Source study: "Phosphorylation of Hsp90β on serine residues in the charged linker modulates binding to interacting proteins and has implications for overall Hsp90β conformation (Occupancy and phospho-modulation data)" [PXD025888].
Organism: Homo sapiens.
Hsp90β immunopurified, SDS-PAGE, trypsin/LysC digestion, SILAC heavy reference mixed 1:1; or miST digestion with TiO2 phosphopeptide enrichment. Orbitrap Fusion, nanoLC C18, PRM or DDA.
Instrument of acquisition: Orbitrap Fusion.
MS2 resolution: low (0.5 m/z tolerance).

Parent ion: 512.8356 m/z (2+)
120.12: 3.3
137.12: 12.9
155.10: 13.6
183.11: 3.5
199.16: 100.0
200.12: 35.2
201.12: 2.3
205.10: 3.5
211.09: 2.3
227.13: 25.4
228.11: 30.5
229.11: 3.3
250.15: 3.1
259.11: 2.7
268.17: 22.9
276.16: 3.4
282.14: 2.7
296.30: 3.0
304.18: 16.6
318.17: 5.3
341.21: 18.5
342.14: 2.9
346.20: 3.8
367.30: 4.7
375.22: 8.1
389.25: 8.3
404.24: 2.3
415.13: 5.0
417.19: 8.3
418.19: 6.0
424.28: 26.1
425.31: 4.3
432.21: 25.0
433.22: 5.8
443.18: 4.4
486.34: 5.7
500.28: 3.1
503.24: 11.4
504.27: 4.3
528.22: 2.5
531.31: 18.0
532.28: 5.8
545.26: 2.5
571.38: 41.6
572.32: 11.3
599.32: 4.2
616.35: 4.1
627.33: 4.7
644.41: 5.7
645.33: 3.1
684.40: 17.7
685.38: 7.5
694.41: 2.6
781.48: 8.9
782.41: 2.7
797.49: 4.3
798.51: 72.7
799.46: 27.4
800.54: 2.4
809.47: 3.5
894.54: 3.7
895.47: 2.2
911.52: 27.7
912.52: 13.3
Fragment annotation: 120.12 is immonium F, 137.12 is y1-H2O, 155.10 is y1, 199.16 is a2, 227.13 is b2, 250.15 is y2-H2O, 268.17 is y2, 341.21 is b3, 367.30 is y3, 424.28 is y4, 425.31 is y4 13C, 571.38 is y5, 572.32 is y5 13C, 684.40 is y6, 685.38 is y6 13C, 781.48 is y7-NH3, 782.41 is y7-NH3 13C, 798.51 is y7, 799.46 is y7 13C, 894.54 is y8-NH3, 895.47 is y8-NH3 13C, 911.52 is y8, 912.52 is y8 13C
Possible identities: {"ILNIFGVIK[+8.0142]": "firm, 99%"}
PTMs: a heavy SILAC label on K9 | Calculated mass: 1023.6572 Da | Share of listed intensity explained: 63% | Cleavages seen: 8 of 8 | From protein: Transferrin receptor protein 1 (TFRC, P02786) | Protein positions: 386-394 | Organism: Homo sapiens